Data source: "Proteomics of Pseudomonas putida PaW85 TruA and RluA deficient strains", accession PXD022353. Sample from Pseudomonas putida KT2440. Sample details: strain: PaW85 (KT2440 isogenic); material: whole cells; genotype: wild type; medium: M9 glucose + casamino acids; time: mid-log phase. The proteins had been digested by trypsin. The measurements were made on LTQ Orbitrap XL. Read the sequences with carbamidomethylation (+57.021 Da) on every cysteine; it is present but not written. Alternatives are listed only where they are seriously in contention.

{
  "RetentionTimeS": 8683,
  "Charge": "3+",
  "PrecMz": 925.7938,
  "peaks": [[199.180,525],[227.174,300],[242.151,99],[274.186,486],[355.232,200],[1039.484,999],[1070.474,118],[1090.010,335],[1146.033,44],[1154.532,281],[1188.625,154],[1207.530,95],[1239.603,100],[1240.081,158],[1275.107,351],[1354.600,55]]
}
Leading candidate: IIAGLETPDQGNIVFHGEDVSGHDVR (fairly high, 90%)
Formula: C120H187N35O41 | Monoisotopic mass: 2774.3624 Da | Precursor mass error: -1.0 ppm | Protein match: Sulfate/thiosulfate import ATP-binding protein CysA (cysA, Q88CL2) | Protein's organism: Pseudomonas putida | Neutral mass: 2774.360 Da | Residues the ladder does not order: P8-V14, G17-D24, V25-R26
Marked peaks: 199.180 a2+; 227.174 b2+; 242.151 IAG internal; 274.186 y2+; 355.232 b4+; 1039.484 y19++; 1070.474 y10+; 1090.010 y20++; 1146.033 y21-NH3++; 1154.532 y21++; 1207.530 y11+; 1239.603 y23++; 1275.107 y24++; 1354.600 y12+